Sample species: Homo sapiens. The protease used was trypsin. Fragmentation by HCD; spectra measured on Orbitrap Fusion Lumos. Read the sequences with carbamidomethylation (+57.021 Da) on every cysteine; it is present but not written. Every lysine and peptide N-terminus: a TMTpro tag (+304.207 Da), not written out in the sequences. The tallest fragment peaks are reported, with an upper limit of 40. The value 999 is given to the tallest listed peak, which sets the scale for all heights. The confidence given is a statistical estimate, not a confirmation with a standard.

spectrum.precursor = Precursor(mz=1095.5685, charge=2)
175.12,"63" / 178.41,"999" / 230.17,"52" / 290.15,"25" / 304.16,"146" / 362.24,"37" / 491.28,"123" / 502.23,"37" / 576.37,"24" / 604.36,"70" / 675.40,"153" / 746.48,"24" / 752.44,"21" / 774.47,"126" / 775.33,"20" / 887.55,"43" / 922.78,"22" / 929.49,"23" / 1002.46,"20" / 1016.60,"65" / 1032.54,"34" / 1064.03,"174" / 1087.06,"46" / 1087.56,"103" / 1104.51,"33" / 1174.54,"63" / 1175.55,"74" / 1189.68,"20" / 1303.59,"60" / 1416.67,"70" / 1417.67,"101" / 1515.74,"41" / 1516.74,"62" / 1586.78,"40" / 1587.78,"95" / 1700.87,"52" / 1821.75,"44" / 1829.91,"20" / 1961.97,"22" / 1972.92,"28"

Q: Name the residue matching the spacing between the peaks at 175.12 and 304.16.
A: The gap is 129.04, which matches glutamate (E), residue mass 129.04.

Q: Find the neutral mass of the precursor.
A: The m/z less the proton mass (1.00728), all multiplied by 2, is 2189.122 Da.

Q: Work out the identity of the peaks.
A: 675.40 = b4 | 304.16 = y2 | 774.47 = b5 | 491.28 = b2 | 1087.56 = precursor-17^2 13C | 1417.67 = y12 13C | 1175.55 = y10 13C | 604.36 = b3 | 1416.67 = y12 | 1016.60 = b7 | 175.12 = y1 | 1174.54 = y10 | 1516.74 = y13 13C | 1303.59 = y11 | 1087.06 = precursor-17^2 | 887.55 = b6 | 1515.74 = y13 | 1586.78 = y14 | 362.24 = b1 | 576.37 = a3 | 746.48 = a5 | 1002.46 = y8 | 775.33 = y6

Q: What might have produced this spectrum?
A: GEIAVLEATVQNNQDER
Confidence: 0.99
Runners-up: nothing close

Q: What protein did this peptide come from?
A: Early endosome antigen 1 (EEA1, Q15075), residues 1276 to 1292.

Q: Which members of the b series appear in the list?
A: b1, b2, b3, b4, b5, b6 and b7.

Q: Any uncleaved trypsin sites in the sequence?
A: The peptide contains none.

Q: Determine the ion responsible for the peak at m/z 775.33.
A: That's y6 at m/z 775.33, in other words the last 6 residues (NNQDER), charge 1+.